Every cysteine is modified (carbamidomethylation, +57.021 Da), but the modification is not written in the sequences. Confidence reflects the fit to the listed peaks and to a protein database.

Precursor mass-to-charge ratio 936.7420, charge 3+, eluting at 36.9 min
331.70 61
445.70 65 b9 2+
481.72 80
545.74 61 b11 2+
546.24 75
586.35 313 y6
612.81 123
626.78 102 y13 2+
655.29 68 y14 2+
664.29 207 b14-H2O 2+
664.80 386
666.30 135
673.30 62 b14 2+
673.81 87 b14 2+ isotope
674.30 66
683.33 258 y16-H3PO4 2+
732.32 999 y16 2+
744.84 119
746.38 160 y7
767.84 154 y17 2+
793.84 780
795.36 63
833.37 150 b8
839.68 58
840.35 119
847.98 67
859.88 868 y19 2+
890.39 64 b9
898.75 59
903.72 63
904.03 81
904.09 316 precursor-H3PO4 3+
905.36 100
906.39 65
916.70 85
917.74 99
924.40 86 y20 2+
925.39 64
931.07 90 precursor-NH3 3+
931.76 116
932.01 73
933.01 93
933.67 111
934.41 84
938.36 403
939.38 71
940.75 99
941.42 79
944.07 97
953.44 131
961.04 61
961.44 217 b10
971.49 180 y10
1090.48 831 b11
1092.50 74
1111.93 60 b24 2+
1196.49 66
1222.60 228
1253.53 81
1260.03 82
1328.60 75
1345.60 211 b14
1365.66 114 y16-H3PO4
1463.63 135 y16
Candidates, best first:
  HSISSSSFGAEPSAPGGGGS[+79.9663]PGACPALGTK	0.90
Modified residues: phosphorylation on S20 | Share of listed intensity explained: 55% | Cleavages seen: 11 of 29 | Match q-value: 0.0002 | From protein: Reticulon-3 (RTN3, O95197) | Position in protein: 11-40 | Organism: Homo sapiens | Measured neutral mass: 2807.204 Da | Residues the ladder does not order: H1-F8, P12-S13, P15-G16, G18-S20, P21-A23, P25-K30

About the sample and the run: The sample was obtained from Homo sapiens. Proteins were cut into peptides with trypsin. These spectra were measured on autoflex.